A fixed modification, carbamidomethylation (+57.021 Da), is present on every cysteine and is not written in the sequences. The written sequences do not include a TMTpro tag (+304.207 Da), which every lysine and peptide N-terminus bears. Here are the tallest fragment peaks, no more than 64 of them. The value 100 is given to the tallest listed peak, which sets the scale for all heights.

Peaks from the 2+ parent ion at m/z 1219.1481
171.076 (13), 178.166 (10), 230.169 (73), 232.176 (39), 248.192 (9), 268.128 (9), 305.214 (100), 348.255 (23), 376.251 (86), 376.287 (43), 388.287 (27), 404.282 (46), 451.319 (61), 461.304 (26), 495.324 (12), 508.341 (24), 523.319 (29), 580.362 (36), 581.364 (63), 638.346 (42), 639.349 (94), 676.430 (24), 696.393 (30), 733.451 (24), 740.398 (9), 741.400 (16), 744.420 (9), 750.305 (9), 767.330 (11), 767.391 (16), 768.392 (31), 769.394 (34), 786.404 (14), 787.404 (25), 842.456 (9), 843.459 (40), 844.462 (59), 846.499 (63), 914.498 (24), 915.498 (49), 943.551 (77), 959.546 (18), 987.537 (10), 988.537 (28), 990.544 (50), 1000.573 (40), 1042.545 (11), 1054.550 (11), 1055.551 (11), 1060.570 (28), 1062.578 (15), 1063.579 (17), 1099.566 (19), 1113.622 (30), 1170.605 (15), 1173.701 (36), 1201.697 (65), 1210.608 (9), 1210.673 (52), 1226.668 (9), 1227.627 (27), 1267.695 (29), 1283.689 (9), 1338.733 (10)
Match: VGP[+15.9949]P[+15.9949]GPSGNAGPP[+15.9949]GPP[+15.9949]GPAGK - leaning
Observed mass: 2436.282 Da
Fragment matches:
y1 +K	451.319
y2 +G	508.341
y4 +PA	676.430
y5 +G	733.451
y6 +P[+15.9949]	846.499
y7 +P	943.551
y8 +G	1000.573
y9 +P[+15.9949]	1113.622
y10 +P	1210.673
y11 +G	1267.695
y12 +A	1338.733
b1 +V	404.282
b2 +G	461.304
b5 +P[+15.9949]P[+15.9949]G	744.420
b9	1099.566
b10 +A	1170.605
b11 +G	1227.627
b11-NH3	1210.608
a1	376.287
internal P[+15.9949]GP	268.128
cleaved tag	305.214

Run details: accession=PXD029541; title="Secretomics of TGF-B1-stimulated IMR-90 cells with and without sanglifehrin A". The analysed material came from Homo sapiens. Peptides were generated by digestion with trypsin.